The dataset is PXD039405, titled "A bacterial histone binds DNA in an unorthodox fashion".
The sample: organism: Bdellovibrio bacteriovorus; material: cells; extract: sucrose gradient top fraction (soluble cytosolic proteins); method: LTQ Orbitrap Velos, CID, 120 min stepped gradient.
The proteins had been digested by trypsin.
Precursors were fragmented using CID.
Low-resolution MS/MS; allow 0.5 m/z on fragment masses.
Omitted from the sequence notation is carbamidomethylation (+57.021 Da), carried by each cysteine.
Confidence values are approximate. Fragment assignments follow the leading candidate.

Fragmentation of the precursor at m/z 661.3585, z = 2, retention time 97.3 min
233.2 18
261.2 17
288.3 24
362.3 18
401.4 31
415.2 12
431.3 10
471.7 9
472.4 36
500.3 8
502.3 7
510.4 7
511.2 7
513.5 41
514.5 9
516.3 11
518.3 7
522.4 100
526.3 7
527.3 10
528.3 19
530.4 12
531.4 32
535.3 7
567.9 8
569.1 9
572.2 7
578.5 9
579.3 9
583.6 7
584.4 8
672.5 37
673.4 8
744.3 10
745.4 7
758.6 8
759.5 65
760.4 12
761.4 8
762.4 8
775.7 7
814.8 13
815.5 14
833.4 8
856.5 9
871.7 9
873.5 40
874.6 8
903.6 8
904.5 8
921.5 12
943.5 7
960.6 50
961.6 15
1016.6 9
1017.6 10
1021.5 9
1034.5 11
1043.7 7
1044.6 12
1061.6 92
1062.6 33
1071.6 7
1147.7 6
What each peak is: 288.3 = y2, 401.4 = y3, 472.4 = y4, 672.5 = y6, 759.5 = y7, 873.5 = y8, 960.6 = y9, 1061.6 = y10, 531.4 = y10^2, 261.2 = b2, 362.3 = b3, 921.5 = b9, 1034.5 = b10, 1147.7 = b11, 526.3 = y5-NH3, 856.5 = y8-NH3, 943.5 = y9-NH3, 1043.7 = y10-H2O, 431.3 = b4-H2O, 833.4 = b8-NH3, 904.5 = b9-NH3, 1016.6 = b10-H2O, 1017.6 = b10-NH3, 233.2 = a2, 535.3 = a5, 673.4 = y6 isotope, 760.4 = y7 isotope, 874.6 = y8 isotope, 961.6 = y9 isotope, 1062.6 = y10 isotope
Leading candidate: LFTSNSEAAILR
Posterior probability: 99%
PTMs: none
Theoretical neutral mass: 1320.7038 Da
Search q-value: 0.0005
Order not fixed by the main ion series: L1-F2, E7-A8